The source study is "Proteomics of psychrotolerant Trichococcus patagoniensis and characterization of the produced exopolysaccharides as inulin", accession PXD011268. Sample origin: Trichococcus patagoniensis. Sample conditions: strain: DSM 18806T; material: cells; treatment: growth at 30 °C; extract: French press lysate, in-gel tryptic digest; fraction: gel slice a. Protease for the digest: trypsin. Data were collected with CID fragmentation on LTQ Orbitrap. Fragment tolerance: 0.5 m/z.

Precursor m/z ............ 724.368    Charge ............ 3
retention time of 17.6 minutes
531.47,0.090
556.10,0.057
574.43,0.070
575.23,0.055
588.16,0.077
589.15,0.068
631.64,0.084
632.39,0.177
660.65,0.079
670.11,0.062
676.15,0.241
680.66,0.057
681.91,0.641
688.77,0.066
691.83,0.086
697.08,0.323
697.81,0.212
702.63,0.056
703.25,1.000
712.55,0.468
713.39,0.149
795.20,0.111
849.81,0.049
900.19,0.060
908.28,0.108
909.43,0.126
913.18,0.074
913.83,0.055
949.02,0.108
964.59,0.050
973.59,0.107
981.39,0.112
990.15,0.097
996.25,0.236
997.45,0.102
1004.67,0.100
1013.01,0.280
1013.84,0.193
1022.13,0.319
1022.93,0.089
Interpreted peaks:
632.39 → y6
795.20 → y7
909.43 → y8
996.25 → y9
908.28 → y16^2
973.59 → y17^2
1022.13 → y18^2
681.91 → y18^3
676.15 → b6
631.64 → b11^2
688.77 → b12^2
949.02 → b17^2
531.47 → y5 or b9^2
1013.01 → b18^2 or y18-H2O^2
Leading candidate: KPMM(ox)TAKEEISNYTGKAQK (0.50); or KPM(ox)MTAKEEISNYTGKAQK (0.50)
Source protein: Aldehyde-alcohol dehydrogenase (C8U37_1337, A0A2T5I843)
Precursor neutral mass: 2170.082 Da